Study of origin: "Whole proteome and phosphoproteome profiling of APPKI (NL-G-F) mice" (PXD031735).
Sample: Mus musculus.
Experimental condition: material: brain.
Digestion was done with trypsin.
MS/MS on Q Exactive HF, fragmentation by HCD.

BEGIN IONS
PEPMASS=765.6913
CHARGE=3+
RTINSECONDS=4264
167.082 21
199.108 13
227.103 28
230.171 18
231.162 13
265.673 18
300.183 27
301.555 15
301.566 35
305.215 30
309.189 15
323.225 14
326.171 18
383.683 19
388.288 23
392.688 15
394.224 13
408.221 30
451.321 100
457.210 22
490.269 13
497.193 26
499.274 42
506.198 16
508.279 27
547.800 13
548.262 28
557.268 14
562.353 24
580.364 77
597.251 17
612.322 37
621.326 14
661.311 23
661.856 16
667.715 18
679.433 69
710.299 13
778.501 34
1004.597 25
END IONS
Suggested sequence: [+304.2071]-RS[+79.9663]SS[+79.9663]ELS[+79.9663]PEVVEK[+304.2071] - 0.70; or [+304.2071]-RSS[+79.9663]S[+79.9663]ELS[+79.9663]PEVVEK[+304.2071] - 0.25
Too few site-determining ions to place the modification firmly.
Source protein: Serine/arginine repetitive matrix protein 2 (Srrm2, Q8BTI8)
Peak labels (first sequence): 199.108 int PE-CO | 227.103 int PE | 231.162 b_1^2+ | 265.673 b_2-H3PO4^2+ | 305.215 tag ion | 309.189 b_3-H3PO4^2+ | 326.171 int PEV | 392.688 b_4-H3PO4^2+ | 451.321 y_1 | 457.210 b_5-H3PO4^2+ | 497.193 b_5-H2O^2+ | 506.198 b_5^2+ | 562.353 y_2-H2O | 580.364 y_2 | 597.251 b_7-H3PO4^2+ | 679.433 y_3 | 710.299 b_9-H3PO4^2+ | 778.501 y_4 | 1004.597 y_6